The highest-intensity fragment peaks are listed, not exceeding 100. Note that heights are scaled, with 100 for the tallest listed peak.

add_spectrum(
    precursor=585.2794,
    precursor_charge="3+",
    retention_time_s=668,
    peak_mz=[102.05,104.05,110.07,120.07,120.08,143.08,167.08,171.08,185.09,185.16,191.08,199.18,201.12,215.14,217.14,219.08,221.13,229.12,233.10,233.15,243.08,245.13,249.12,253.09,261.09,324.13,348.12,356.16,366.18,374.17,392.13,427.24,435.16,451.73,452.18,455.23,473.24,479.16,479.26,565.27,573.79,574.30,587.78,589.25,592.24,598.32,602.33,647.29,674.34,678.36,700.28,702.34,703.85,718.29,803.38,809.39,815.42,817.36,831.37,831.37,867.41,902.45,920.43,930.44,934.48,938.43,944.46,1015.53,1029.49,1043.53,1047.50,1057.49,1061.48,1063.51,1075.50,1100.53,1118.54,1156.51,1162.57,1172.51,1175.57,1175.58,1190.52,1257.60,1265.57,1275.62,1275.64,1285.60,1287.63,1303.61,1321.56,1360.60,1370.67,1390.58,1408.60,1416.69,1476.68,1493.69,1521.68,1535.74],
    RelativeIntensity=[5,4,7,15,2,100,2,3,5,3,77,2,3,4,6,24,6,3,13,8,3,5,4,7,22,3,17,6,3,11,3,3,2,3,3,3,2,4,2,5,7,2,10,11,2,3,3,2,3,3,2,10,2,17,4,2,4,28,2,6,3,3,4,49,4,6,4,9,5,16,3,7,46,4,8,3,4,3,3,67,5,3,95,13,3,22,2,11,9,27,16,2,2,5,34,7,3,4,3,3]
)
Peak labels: 120.07 = y(1) +T, 233.15 = y(2) +L, 598.32 = y(5) +HDI, 934.48 = y(8) +HQA, 1063.51 = y(9) +E, 1162.57 = y(10) +V, 1535.74 = y(13) +EML, 219.08 = b(2) +SM, 348.12 = b(3) +E, 479.16 = b(4) +M, 592.24 = b(5) +L, 1156.51 = b(10), 647.29 = b(11)++ +H, 1408.60 = b(12) +D, 1521.68 = b(13) +I, 102.05 = y(1)-H2O, 215.14 = y(2)-H2O, 1390.58 = b(12)-H2O, 191.08 = a(2), 1493.69 = a(13), 324.13 = internal-AHD, 356.16 = internal-EML-H2O, 366.18 = internal-VEH, 374.17 = internal-EML, 392.13 = internal-MEM, 473.24 = internal-EMLV, 479.26 = internal-LVEH, 104.05 = imm(M), 110.07 = imm(H)
Best match: SMEMLVEHQAHDILT
Probability: 0.99
Calculated monoisotopic mass: 1752.8175 Da; Precursor error: -0.6 ppm; Intensity explained: 25%; Cleavages seen: 11 of 14; Order not shown by the fragments: S1-M2, H8-A10

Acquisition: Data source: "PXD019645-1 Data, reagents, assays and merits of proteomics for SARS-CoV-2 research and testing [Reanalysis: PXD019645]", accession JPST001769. The protease used was trypsin. Data were collected on Orbitrap Fusion Lumos.